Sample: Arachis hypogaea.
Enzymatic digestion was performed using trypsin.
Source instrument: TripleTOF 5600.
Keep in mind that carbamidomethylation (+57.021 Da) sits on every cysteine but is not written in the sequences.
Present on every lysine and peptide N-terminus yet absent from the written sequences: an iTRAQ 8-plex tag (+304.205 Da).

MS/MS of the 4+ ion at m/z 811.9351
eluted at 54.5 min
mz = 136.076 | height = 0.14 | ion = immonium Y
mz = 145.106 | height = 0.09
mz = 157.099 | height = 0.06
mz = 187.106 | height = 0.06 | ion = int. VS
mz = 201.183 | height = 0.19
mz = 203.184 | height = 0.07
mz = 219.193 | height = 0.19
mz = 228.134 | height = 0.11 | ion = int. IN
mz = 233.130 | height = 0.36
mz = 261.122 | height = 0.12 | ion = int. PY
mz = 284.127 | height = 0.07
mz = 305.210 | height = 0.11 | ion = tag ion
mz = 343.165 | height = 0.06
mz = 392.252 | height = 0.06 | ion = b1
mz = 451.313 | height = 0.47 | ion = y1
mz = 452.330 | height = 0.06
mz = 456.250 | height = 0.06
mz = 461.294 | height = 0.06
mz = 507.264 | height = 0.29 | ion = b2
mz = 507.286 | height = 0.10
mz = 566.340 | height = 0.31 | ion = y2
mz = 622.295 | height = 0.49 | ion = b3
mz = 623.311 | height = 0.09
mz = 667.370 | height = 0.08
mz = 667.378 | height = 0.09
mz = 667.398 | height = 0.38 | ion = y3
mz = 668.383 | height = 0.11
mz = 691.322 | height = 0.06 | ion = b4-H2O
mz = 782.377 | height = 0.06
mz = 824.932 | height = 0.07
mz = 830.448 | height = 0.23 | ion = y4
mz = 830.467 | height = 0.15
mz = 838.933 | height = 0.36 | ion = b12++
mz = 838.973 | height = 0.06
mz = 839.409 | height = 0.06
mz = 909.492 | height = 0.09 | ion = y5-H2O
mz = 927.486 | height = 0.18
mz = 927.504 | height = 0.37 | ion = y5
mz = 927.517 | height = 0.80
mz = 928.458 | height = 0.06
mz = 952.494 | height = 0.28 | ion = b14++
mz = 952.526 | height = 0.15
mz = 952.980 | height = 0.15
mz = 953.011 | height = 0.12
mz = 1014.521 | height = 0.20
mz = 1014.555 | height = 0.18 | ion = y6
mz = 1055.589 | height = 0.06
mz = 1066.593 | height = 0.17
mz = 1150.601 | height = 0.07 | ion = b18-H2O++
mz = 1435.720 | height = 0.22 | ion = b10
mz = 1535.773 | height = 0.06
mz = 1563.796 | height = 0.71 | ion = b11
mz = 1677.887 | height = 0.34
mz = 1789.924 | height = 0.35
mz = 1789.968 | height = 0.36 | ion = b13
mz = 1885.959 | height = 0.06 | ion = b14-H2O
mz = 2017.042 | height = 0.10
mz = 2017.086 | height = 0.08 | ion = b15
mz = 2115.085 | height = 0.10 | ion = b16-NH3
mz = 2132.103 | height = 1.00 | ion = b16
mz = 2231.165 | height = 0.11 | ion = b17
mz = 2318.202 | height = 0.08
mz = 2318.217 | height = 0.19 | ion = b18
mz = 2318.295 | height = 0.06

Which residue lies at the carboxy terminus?
Lysine, K.

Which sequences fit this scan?
SDN[+0.9840]STINRLEQLLNLDVSPYTDK
Certainty: secure, 98%

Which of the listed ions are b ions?
b1, b2, b3, b10, b11, b12, b13, b14, b15, b16, b17 and b18.

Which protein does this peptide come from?
Glutamine synthetase (Ahy_A04g021317, A0A445DJX1), residues 56 to 78 (not unique: other genes encoding it, 1).

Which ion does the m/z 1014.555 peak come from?
m/z 1014.555 is labelled y6, which refers to the last 6 residues (SPYTDK), charge 1+.